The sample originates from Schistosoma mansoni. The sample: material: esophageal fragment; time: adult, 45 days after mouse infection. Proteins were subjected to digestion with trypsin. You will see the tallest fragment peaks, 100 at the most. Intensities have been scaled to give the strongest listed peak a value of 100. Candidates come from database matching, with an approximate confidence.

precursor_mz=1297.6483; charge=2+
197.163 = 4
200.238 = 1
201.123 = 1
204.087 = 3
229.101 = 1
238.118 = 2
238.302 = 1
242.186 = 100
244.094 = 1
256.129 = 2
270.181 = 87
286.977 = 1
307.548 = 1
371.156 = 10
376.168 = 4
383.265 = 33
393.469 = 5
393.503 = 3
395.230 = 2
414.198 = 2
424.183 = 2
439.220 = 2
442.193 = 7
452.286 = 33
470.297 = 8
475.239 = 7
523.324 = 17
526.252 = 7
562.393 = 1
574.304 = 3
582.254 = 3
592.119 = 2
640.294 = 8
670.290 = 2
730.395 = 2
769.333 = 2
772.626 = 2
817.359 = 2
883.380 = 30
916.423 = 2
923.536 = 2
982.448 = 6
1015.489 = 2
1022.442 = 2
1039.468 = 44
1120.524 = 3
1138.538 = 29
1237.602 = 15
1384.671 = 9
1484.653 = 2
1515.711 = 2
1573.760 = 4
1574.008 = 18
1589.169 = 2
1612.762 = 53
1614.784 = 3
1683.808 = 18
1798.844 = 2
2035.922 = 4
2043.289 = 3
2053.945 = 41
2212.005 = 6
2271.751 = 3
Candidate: (cam)-VIISAPSADAPMFVVGVNENSYEK (favoured, 70%); or something else (outside chance, 30%)
Ions assigned: 439.220 [y3]; 526.252 [y4]; 640.294 [y5]; 769.333 [y6]; 883.380 [y7]; 982.448 [y8]; 1039.468 [y9]; 1138.538 [y10]; 1237.602 [y11]; 1384.671 [y12]; 1515.711 [y13]; 1612.762 [y14]; 1683.808 [y15]; 1798.844 [y16]; 2053.945 [y19]; 2212.005 [y21]; 270.181 [b2]; 383.265 [b3]; 470.297 [b4]; 1022.442 [y9-NH3]; 1120.524 [y10-H2O]; 2035.922 [y19-H2O]; 452.286 [b4-H2O]; 523.324 [b5-H2O]; 242.186 [a2]; 201.123 [internal IS]; 229.101 [internal PM]; 238.118 [internal SAP-H2O]; 244.094 [internal NE]; 256.129 [internal SAP]; 371.156 [internal PSAD]; 376.168 [internal PMF]; 442.193 [internal PSADA]; 475.239 [internal PMFV]; 574.304 [internal PMFVV]